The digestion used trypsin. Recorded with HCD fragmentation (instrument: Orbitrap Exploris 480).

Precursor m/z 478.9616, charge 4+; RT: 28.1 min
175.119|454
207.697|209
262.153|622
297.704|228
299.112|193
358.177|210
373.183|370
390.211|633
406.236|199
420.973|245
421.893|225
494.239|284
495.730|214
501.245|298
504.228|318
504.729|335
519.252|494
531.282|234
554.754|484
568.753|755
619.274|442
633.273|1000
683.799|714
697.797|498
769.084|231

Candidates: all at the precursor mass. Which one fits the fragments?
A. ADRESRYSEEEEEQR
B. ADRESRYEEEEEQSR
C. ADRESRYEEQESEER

Answer B: ADRESRYEEEEEQSR.

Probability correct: 99%
Fragment assignments:
175.12	y1
262.15	y2
358.18	b6^2
373.18	y3-17
390.21	y3
501.25	y4-18
504.23	b8^2
504.73	b8^2+i
519.25	y4
568.75	b9^2
633.27	b10^2
697.80	b11^2